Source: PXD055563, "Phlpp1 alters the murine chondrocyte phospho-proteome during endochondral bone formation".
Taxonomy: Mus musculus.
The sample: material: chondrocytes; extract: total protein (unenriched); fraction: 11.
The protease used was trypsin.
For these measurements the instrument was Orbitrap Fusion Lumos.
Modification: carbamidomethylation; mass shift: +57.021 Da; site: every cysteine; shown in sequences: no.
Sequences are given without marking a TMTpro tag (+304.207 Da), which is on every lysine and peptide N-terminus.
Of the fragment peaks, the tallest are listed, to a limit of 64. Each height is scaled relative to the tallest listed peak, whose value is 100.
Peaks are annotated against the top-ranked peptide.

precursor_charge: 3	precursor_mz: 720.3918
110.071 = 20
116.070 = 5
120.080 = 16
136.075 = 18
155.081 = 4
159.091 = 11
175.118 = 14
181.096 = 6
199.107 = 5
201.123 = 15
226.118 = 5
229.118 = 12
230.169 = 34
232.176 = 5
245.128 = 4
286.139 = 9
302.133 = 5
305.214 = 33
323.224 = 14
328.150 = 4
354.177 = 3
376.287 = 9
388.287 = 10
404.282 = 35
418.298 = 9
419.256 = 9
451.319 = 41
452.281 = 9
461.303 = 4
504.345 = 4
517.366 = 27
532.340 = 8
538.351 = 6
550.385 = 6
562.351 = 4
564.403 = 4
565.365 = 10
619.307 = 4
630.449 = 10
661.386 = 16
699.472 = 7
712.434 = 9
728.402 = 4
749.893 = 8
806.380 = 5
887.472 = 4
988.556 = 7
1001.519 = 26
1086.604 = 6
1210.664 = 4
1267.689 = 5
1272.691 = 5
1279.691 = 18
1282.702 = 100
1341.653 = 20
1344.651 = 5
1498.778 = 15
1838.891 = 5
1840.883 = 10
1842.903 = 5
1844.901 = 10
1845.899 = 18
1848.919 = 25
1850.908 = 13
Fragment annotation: y1 (451.319) | y2 (550.385) | y8 (1086.604) | y9 (1272.691) | y11 (1498.778) | y11^2 (749.893) | b1 (419.256) | b2 (532.340) | b3 (661.386) | b5 (887.472) | a2 (504.345) | immonium W (159.091) | cleaved tag (305.214)
Rank 1: NLEPEWAAAATEVK with a sodium ion in place of a proton (+21.982 Da); the site is not settled
Certainty: 90%
Close rivals: none in contention
Protein: Protein disulfide-isomerase A6 (Pdia6, Q922R8)
Protein positions: 195-208
Species: Mus musculus